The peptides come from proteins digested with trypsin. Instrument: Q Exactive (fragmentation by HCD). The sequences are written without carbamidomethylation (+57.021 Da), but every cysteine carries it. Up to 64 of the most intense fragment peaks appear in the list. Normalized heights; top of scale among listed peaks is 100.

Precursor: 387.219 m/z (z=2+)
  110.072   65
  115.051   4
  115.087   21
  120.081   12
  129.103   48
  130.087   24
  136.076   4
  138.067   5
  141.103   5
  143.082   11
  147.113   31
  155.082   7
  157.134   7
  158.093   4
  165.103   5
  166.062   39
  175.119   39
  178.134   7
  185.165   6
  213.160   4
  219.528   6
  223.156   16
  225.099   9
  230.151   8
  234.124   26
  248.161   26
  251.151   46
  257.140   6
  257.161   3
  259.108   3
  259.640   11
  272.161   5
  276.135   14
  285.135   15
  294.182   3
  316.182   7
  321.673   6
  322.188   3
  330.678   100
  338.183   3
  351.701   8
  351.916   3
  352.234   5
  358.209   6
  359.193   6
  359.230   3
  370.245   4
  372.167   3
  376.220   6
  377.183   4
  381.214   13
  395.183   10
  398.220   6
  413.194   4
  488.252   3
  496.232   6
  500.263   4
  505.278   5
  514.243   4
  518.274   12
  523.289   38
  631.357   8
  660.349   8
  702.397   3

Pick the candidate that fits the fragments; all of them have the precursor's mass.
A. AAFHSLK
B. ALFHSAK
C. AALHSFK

AALHSFK, candidate C.

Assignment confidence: 99%
Ion assignments:
110.072	H immonium
115.087	a2
120.081	F immonium
129.103	y1-H2O
130.087	y1-NH3
143.082	b2
147.113	y1
259.640	y4²⁺
294.182	y2
316.182	y5²⁺
322.188	ALH internal
338.183	LHS internal
351.701	y6²⁺
372.167	HSF internal
381.214	y3
500.263	y4-H2O
518.274	y4
631.357	y5
702.397	y6